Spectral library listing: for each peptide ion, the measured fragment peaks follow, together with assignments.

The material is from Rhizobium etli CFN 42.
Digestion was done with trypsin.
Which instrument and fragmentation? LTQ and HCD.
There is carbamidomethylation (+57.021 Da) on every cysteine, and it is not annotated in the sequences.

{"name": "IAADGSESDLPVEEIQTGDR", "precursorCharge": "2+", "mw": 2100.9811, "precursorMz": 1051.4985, "peakList": [[127.0606,1],[127.0652,1],[127.1721,2],[127.1772,1],[129.1106,8],[157.1340,7,"a2"],[175.1194,15,"y1"],[178.2527,1],[178.2601,26],[178.2702,5],[185.1288,15,"b2"],[199.0713,1],[211.1442,3],[242.1503,3],[244.0930,1,"ADG internal"],[256.1654,3,"b3"],[258.1082,1,"AAD internal"],[260.0874,1,"DGS internal"],[285.1643,3],[288.1824,4],[290.1461,4,"y2"],[298.2133,1],[315.1306,2,"AADG internal"],[347.1672,6,"y3"],[359.1757,3],[359.2119,3],[371.1203,2],[371.1932,5,"b4"],[383.1924,1],[384.1509,1],[389.1320,1,"DGSE internal"],[427.2307,1],[428.2130,1,"b5"],[430.2485,3],[442.1580,1],[448.2170,8,"y4"],[455.2122,2,"PVEE internal"],[470.2444,3],[476.1625,3],[498.2706,1],[513.1940,1],[517.2742,7],[523.2905,1],[559.2477,2,"y5-NH3"],[576.2750,10,"y5"],[584.3167,2],[592.1921,1],[594.3239,1],[611.3530,1],[619.2435,1],[626.2755,1,"b7-H2O"],[632.2983,1],[644.2888,2,"b7"],[662.2288,3],[689.3585,7,"y6"],[704.2769,2],[733.2639,1],[818.4085,7,"y7"],[828.3392,5,"b9-H2O"],[846.3482,10,"b9"],[902.4787,27],[942.4277,1],[947.4449,9,"y8"],[948.4481,9,"y8 isotope"],[959.4357,4,"b10"],[969.4596,1],[1033.5200,7],[1044.0316,1],[1046.5096,2,"y9"],[1047.5137,6],[1053.3047,3],[1120.5531,14],[1126.5505,5],[1143.5658,68,"y10"],[1144.5685,100],[1231.5869,3],[1248.6191,6],[1249.5983,6],[1256.6588,9,"y11"],[1257.4918,1],[1257.6539,18],[1319.6456,13],[1320.6335,16],[1348.6898,8],[1371.6719,5,"y12"],[1372.6794,11],[1458.7108,8,"y13"],[1459.7074,22],[1492.7697,5],[1493.7578,7],[1534.7456,3],[1564.7972,5],[1587.7479,4,"y14"],[1588.7494,6,"y14 isotope"],[1657.7899,1],[1675.7875,3],[1677.8268,3],[1678.8416,4],[1732.8015,4],[1847.8284,1]]}
How sure: confident, 99%

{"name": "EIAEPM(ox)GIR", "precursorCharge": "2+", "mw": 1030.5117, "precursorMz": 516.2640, "peakList": [[110.0717,24],[120.0813,6],[129.0662,5],[129.1106,39],[130.0502,5],[136.0762,8],[143.1185,6],[144.0450,7],[147.0769,6],[158.0928,5,"y1-NH3"],[159.0770,5],[169.0974,5],[173.0926,12],[175.1194,43,"y1"],[178.2648,18],[185.1653,5],[186.1243,7],[187.0717,7],[187.1447,20],[195.0769,5],[197.1289,21],[201.0875,39],[201.1238,17],[203.1216,5],[213.0877,6],[215.1396,84,"a2"],[216.0986,6],[223.1560,19],[225.1234,9,"b2-H2O"],[233.1656,8],[243.1345,19,"b2"],[246.1568,8],[251.1510,10],[257.1609,6],[268.1656,6],[288.2039,7,"y2"],[295.1608,34,"y5++"],[312.1561,5],[314.1722,5,"b3"],[316.1141,13],[326.5925,6],[329.1946,18],[345.2251,12,"y3"],[357.6990,6],[358.2007,8],[374.2119,12],[377.1909,5],[387.2730,5],[432.2192,6],[442.2780,6],[443.2814,8],[461.3288,7],[465.8047,16],[485.2194,6],[493.2791,6],[498.3026,9],[525.3153,42,"y5-CH4SO"],[545.3050,24],[547.3409,10],[557.3666,6],[589.3141,100,"y5"],[596.2496,6],[598.2571,7],[618.3316,7],[621.3361,13],[643.3350,5],[649.3914,5],[654.3550,6,"y6-CH4SO"],[658.3894,16],[665.3804,7],[669.2968,11,"b6-H2O"],[675.4222,5],[687.3484,6],[714.3919,7],[715.3935,15],[718.3565,16,"y6"],[720.4632,9],[725.3954,31,"y7-CH4SO"],[730.3672,4],[744.3788,8],[746.3785,10],[756.4285,5],[759.3105,12],[770.2827,6],[772.4574,6],[779.4059,10],[780.4094,30],[789.3937,56,"y7"],[798.3396,13],[800.4388,5],[817.4191,21],[818.4966,7],[831.5142,12],[833.5513,8],[855.3546,5],[871.3936,5],[881.3770,27],[893.4975,15],[899.3885,16],[927.3986,7]]}
How sure: confident, 99%

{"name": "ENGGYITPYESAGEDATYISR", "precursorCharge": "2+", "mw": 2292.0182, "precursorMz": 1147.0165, "peakList": [[136.0760,12,"imm. Y"],[173.1851,3],[173.1945,2],[173.2970,1],[175.1194,6,"y1"],[178.2634,21],[215.1396,5,"IT internal"],[226.0821,3,"b2-H2O"],[229.0939,3,"NGG internal"],[233.1284,2,"PY-CO internal"],[244.0929,1,"b2"],[249.1592,2],[261.1241,3,"PY internal"],[262.1512,7,"y2"],[265.1189,1,"TY internal"],[278.1139,4,"GGY internal"],[283.1049,3,"b3-H2O"],[293.1132,2,"YE internal"],[295.1036,3],[301.1298,1],[322.1142,2],[323.0988,2],[340.1259,12,"b4-H2O"],[341.1088,5,"b4-NH3"],[347.1363,3],[358.1353,4,"b4"],[362.1714,2,"TPY internal"],[363.2021,1],[364.1619,2],[375.1307,4],[375.2354,5,"y3"],[378.2024,3,"YIT internal"],[390.1678,3,"PYE internal"],[391.1987,2,"GGYI internal"],[392.1565,6,"NGGY internal"],[413.1454,2],[426.1983,1],[435.2220,1,"GYIT internal"],[441.1408,1],[441.1732,1],[457.1826,2],[458.1678,5],[459.1495,3],[460.2198,2],[475.1938,14],[476.1769,9],[486.1627,3],[491.2142,2,"TPYE internal"],[492.2455,2],[493.2049,8,"a5"],[503.1889,11,"b5-H2O"],[504.1710,9,"b5-NH3"],[505.2417,1],[521.1996,7,"b5"],[538.2984,4,"y4"],[559.2146,2],[577.2254,2],[587.2098,4],[588.2775,2],[589.2628,5],[594.2518,2],[604.2371,4],[605.2227,2],[606.2886,4,"a6"],[616.2764,3,"b6-H2O"],[617.2552,3,"b6-NH3"],[622.2457,2],[634.2853,2,"b6"],[639.3463,4,"y5"],[690.3094,2],[699.3118,2],[700.2948,4],[707.3348,2,"a7"],[710.3840,20,"y6"],[717.3202,8,"b7-H2O"],[718.3071,6,"b7-NH3"],[735.3326,3,"b7"],[779.8542,7,"y14++"],[825.4121,7,"y7"],[830.3795,4,"y15++"],[954.4578,3,"y8"],[1011.4760,16,"y9"],[1021.4144,1],[1082.5103,11,"y10"],[1169.5441,26,"y11"],[1280.5842,3,"y12-H2O"],[1288.7864,1],[1298.5890,12,"y12"],[1461.6494,8,"y13"],[1540.6932,5,"y14-H2O"],[1558.7040,100,"y14"],[1615.7240,6],[1641.7446,4,"y15-H2O"],[1659.7516,31,"y15"],[1772.8297,7,"y16"]]}
How sure: confident, 99%

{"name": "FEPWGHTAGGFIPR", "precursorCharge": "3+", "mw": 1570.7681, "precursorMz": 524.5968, "peakList": [[110.0716,11,"imm. H"],[120.0812,86,"imm. F"],[125.0714,7],[129.1106,48],[136.0763,6],[157.1340,8],[159.0921,16,"imm. W"],[161.0926,14],[170.0606,7],[175.1194,19,"y1"],[178.2573,9],[178.2671,27],[185.1290,14],[185.1653,47],[186.0919,14],[187.0719,6],[195.0883,9,"GH internal"],[199.1810,8],[213.1602,14],[229.1188,6],[245.0961,8],[246.1571,7],[249.1239,100,"a2"],[255.1457,10,"y2-NH3"],[256.1452,17,"PW-CO internal"],[269.1611,7],[272.1726,31,"y2"],[277.1189,32,"b2"],[279.1345,6],[281.1320,6],[284.1402,15,"PW internal"],[285.0876,8],[287.2161,12],[290.1381,11],[302.1906,16],[303.1753,7],[310.2136,9],[314.1805,7],[323.1359,12],[325.6571,8],[341.1423,10],[341.1637,6,"PWG internal"],[355.1614,9],[379.7204,8],[385.2564,13,"y3"],[386.2855,10],[387.6994,21],[417.7503,11],[426.5570,27],[432.5606,31,"y12+++"],[432.8948,32,"y12+++ isotope"],[433.2524,7],[450.2262,7],[469.2551,13,"y9-H2O++"],[478.2210,11,"PWGH internal"],[478.2610,12,"y9++"],[497.7654,16,"y10-H2O++"],[506.7715,15,"y10++"],[507.2622,11],[516.2626,8],[518.2652,8],[530.3022,14],[532.3257,20,"y4"],[539.3010,9],[549.3196,6],[559.3577,7],[561.2573,6],[578.3670,33],[579.2917,7],[589.3469,10,"y5"],[590.8052,17,"y11-H2O++"],[599.8107,30,"y11++"],[618.3792,6],[627.3604,11],[635.3199,10],[637.3405,6],[639.3321,32,"y12-H2O++"],[646.3683,53,"y6"],[648.3366,91,"y12++"],[661.3677,30],[684.4071,6],[691.4505,8],[703.8535,6,"y13-H2O++"],[717.4022,36,"y7"],[747.4378,22],[748.3979,15],[752.4145,10],[761.4744,11],[774.3901,61],[818.4518,43,"y8"],[834.4923,72],[862.4635,17],[865.5005,13],[887.4753,14],[911.4161,6],[933.5624,7],[936.5362,6],[955.5102,12,"y9"],[1012.5342,41,"y10"],[1198.6195,7,"y11"]]}
How sure: confident, 99%

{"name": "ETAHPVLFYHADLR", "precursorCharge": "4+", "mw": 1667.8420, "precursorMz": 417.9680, "peakList": [[110.0716,27,"imm. H"],[120.0812,15,"imm. F"],[129.1106,35],[136.0761,11,"imm. Y"],[140.0711,13],[157.1341,6],[158.0930,9,"y1-NH3"],[166.0616,3],[167.0821,5],[169.1340,16],[175.1194,50,"y1"],[178.2632,15],[181.1090,6],[185.0925,7],[185.1288,3],[185.1651,3],[192.0770,4],[196.1448,6],[197.1290,14],[199.1811,5],[201.1239,6],[203.1219,5],[209.1037,17],[213.0875,3,"b2-H2O"],[214.1553,5],[215.1398,3],[222.0878,39],[224.1398,4],[227.1759,3],[229.1302,7],[233.1657,6],[242.1506,3],[245.1695,5],[246.1566,15],[250.0828,100],[261.0875,9],[261.1635,7],[262.1955,4],[274.1882,3],[283.1442,3],[286.1530,3],[287.2166,3],[288.1757,3],[288.2035,39,"y2"],[295.1593,4],[301.1297,4],[303.1765,4],[305.1723,6],[306.1674,12,"y5++"],[310.1523,3,"TAH internal"],[310.2129,7,"PVL internal"],[312.1791,3],[312.6752,4],[313.1765,14],[318.1856,3],[325.7167,3],[335.1719,13],[338.2078,3],[346.2171,3],[359.2409,30],[363.1671,33],[375.2367,3],[377.2303,4],[387.7001,7,"y6++"],[393.1888,3],[395.2108,3],[400.1930,5],[400.2830,7],[403.2303,5,"y3"],[408.7408,18],[409.2159,7],[421.1835,9,"b4-H2O"],[461.2344,9,"y7++"],[472.3251,96],[474.2688,11,"y4"],[476.2513,15],[480.2574,15,"y12+++"],[517.7754,6,"y8++"],[521.7684,3],[550.3350,4],[576.3561,11],[585.4094,38],[593.3420,22],[603.3482,6],[607.3246,3,"y10-NH3++"],[609.2997,3],[609.3557,4],[611.3264,16,"y5"],[615.8360,7,"y10++"],[617.3044,8,"b6-H2O"],[634.2625,3],[639.3589,3],[651.4026,15],[718.4257,3],[721.4009,6],[722.4429,10],[774.3909,11,"y6"],[921.4584,9,"y7"],[943.4664,3],[1034.5464,9,"y8"]]}
How sure: confident, 99%